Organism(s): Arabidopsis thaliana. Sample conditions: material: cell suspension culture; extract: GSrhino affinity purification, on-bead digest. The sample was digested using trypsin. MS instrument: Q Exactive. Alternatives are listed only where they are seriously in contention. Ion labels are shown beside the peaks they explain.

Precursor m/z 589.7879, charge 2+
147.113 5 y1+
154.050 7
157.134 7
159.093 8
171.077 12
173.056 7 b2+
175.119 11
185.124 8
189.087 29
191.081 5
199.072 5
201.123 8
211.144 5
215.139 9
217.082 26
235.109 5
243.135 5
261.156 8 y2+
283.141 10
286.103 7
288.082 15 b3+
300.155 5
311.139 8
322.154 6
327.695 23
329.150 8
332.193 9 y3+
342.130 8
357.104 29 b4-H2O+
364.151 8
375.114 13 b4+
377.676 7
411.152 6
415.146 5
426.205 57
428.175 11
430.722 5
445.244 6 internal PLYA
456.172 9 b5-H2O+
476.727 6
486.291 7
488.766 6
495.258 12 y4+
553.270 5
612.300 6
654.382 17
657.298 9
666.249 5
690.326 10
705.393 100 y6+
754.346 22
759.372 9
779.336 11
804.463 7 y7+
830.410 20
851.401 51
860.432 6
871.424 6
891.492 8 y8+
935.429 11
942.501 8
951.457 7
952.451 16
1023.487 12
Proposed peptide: DGDSVPLYANK
Confidence: high
Calculated monoisotopic mass: 1177.5615 Da
Error: -0.2 ppm
Bond coverage: 8 of 10
Order not fixed by the main ion series: D1-G2, P6-L7